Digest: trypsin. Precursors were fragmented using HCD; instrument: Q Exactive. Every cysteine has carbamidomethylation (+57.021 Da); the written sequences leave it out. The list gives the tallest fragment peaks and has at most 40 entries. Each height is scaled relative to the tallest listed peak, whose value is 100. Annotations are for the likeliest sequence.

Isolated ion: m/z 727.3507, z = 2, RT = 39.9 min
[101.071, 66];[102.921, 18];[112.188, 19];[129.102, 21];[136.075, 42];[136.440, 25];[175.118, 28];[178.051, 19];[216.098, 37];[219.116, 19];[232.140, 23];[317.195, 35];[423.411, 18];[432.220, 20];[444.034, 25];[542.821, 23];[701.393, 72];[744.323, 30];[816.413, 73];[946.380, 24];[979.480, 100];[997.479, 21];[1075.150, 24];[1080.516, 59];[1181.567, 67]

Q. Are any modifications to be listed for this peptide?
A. The answer is yes: deamidation on N7.

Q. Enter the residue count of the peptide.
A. The peptide is 14 residues long.

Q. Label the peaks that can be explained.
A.
y1 +R: 175.12
y3 +AA: 317.20
y4 +D: 432.22
y7 +GVI: 701.39
y8 +N[Deamidated]: 816.41
y9 +Y: 979.48
y10 +T: 1080.52
y11 +T: 1181.57
immonium Q: 101.07
immonium Y: 136.08

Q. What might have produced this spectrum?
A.
  SGQTTYN[Deamidated]GVIDAAR (prob. 99%)